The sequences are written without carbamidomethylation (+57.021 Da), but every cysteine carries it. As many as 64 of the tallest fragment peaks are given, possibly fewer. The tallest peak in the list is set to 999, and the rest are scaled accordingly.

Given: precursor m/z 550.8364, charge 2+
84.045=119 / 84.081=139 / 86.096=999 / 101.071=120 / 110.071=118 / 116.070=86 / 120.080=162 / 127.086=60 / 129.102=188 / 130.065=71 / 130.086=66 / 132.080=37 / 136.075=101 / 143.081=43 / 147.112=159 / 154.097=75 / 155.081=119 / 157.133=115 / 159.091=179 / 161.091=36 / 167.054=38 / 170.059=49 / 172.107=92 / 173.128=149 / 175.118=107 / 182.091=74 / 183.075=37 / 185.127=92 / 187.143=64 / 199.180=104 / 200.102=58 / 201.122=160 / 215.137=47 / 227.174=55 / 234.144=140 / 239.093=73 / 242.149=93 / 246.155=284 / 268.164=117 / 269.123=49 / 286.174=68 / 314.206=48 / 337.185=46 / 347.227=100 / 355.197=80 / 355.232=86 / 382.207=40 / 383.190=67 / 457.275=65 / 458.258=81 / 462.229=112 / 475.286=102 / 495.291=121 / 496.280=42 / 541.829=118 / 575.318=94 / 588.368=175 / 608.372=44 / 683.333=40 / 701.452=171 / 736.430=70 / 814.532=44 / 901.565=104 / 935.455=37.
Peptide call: QASLLIQLSK - firm, 99%
Mods: none; Elemental formula: C49H89N13O15; Theoretical neutral mass: 1099.6601 Da; Precursor error: -1.7 ppm; Bonds covered: 8 of 9; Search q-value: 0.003; Order taken from the database: Q1-A2
Fragment ions:
86.096 immonium L/I
129.102 y1-H2O
588.368 y5
701.452 y6
201.122 internal SL
147.112 y1
173.128 internal SL-CO
234.144 y2
84.081 immonium K-NH3
495.291 b5-H2O
101.071 a1
84.045 immonium Q-NH3
541.829 p-H2O++
199.180 internal LL-CO
901.565 y8
475.286 y4
347.227 y3
242.149 internal IQ
172.107 a2
355.232 internal LIQ
458.258 y4-NH3
182.091 b2-H2O
736.430 b7-H2O
286.174 y5-NH3++
383.190 b4-NH3
130.086 y1-NH3
457.275 y4-H2O
200.102 b2
227.174 internal LL
269.123 b3-H2O
314.206 internal SLL
814.532 y7
608.372 b6-H2O
496.280 b5-NH3
382.207 b4-H2O
183.075 b2-NH3

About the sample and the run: The sample was sourced from Mytilus edulis. Conditions of this sample: material: digestive gland mitochondria; extract: phosphoprotein enrichment; treatment: normoxic control. The protein sample was treated with trypsin for digestion. The peptides were measured on Q Exactive.